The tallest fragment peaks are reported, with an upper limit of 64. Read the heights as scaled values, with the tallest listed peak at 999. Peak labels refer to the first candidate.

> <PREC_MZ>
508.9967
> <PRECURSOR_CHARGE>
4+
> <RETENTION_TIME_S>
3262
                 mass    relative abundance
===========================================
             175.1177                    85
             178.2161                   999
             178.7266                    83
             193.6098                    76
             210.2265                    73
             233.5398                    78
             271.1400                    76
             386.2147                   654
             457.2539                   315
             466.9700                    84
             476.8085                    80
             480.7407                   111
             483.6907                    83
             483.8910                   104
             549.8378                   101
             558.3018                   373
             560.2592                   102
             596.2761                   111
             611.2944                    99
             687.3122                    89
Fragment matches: 175.12 -> y1, 193.61 -> y3++, 271.14 -> y5-NH3++, 386.21 -> y3, 457.25 -> y4, 480.74 -> y7++, 558.30 -> y5
Best candidate: NPIDHVSFYC(cam)K(gg)TAPNR
Match confidence: fairly high
Alternatives: none found
PTMs: carbamidomethylation on C10 and a diglycine remnant of ubiquitin on K11; Molecular formula: C88H133N27O27S; Theoretical neutral mass: 2031.9585 Da; Mass error: -0.4 ppm; Bonds covered: 5 of 15; Protein: Deoxynucleoside triphosphate triphosphohydrolase SAMHD1 (SAMHD1, Q9Y3Z3); Protein positions: 513-528; Species: Homo sapiens; Precursor neutral mass: 2031.958 Da; Residues whose order the peaks leave open: N1-Y9, C10-K11, P14-N15

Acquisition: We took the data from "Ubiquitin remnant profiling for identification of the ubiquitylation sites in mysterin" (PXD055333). organism=Homo sapiens. Experimental condition: strain: HEK293T; material: cells; genotype: mysterin wild type overexpression; extract: K-ε-GG ubiquitin remnant peptide enrichment. Proteins were subjected to digestion with trypsin. Fragmentation: HCD; instrument: Orbitrap Fusion Lumos.